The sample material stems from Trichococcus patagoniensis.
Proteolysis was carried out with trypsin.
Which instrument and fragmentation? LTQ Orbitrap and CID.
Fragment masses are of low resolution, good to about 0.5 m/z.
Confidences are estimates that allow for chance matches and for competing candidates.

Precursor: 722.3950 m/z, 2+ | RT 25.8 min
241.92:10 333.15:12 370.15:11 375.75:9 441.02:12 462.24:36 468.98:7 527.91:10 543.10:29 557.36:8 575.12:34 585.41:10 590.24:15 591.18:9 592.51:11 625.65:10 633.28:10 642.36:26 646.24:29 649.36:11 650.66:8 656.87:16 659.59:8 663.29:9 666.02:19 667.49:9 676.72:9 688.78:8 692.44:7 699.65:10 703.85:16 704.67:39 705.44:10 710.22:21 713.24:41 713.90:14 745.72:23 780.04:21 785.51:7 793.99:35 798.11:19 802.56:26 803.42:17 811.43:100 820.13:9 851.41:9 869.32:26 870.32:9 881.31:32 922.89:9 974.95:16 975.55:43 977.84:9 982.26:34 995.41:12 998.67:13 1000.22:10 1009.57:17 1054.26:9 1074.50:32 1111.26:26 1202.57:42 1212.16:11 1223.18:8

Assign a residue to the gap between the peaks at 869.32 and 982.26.
The step is 112.94; leucine or isoleucine (L/I) has residue mass 113.08 and matches it.

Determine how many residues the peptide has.
Peptide length = 13 residues.

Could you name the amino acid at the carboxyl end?
Arginine, written R.

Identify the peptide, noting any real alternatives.
LQQVTEVALETGR
Estimated probability: 99%

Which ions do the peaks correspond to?
241.92 → b2
333.15 → y3
370.15 → b3
462.24 → y4
468.98 → b4
557.36 → y5-H2O
575.12 → y5
646.24 → y6
666.02 → y12²⁺
713.24 → prec-H2O²⁺
851.41 → b8-H2O
869.32 → b8
870.32 → b8 iso1
975.55 → y9
982.26 → b9
1074.50 → y10
1202.57 → y11

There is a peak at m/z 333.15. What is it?
Peak at m/z 333.15, assigned y3: the last 3 residues (TGR), charge 1+.

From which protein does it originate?
Ribonuclease J (rnj, A0A2T5IRA8), residues 240 to 252.

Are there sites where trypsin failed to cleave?
The peptide contains none.

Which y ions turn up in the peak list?
y3, y4, y5, y6, y9, y10, y11 and y12.